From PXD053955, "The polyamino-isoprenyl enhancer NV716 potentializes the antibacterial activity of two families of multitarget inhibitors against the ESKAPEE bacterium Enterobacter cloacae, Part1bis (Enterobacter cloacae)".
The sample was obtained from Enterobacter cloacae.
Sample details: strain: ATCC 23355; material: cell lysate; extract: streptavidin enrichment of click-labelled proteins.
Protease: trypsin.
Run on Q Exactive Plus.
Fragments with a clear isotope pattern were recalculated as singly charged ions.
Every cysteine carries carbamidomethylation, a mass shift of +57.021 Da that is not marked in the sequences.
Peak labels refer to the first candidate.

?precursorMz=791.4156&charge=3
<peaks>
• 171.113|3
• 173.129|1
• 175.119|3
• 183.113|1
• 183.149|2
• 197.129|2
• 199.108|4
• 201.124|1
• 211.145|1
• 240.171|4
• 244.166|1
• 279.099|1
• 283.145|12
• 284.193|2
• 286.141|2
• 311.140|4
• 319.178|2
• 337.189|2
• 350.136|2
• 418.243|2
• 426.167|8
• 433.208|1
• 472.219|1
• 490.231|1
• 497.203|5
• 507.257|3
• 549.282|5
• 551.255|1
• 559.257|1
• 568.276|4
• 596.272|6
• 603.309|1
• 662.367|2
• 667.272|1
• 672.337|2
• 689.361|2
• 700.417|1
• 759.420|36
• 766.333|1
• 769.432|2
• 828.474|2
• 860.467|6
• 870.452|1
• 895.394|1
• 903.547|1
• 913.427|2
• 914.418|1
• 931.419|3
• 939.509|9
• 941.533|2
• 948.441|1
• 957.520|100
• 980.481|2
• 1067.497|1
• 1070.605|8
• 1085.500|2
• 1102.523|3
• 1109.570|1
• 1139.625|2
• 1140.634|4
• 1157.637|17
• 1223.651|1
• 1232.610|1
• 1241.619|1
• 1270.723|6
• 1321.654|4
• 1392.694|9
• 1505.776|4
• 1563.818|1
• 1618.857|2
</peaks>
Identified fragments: y1 175.12 | y4 418.24 | y5 549.28 | y6 662.37 | y7 759.42 | y8 860.47 | y9 957.52 | y10 1070.61 | y11 1157.64 | y12 1270.72 | b2 311.14 | b3 426.17 | b4 497.20 | b5 596.27 | b8 931.42 | b9 1102.52 | y9-H2O 939.51 | y11-H2O 1139.63 | b9-NH3 1085.50 | a2 283.15 | a5 568.28 | int AV 171.11 | int IS-CO 173.13 | int IS-H2O 183.11 | int LP-CO 183.15 | int PT 199.11 | int IS 201.12 | int LP 211.15 | int YD 279.10 | int DAV 286.14 | int FK[Carbamyl] 319.18 | int YDA 350.14 | int STFK[Carbamyl] 507.26
Best candidate: FYDAVSTFK[Carbamyl]ISLPTPIMSGVR
ID confidence: 90%
Mods: carbamylation on K9
Chemical formula: C109H170N26O31S
Explained intensity: 79%
Neutral mass: 2371.225 Da
Residues whose order the peaks leave open: F1-Y2, S6-F8, S18-V20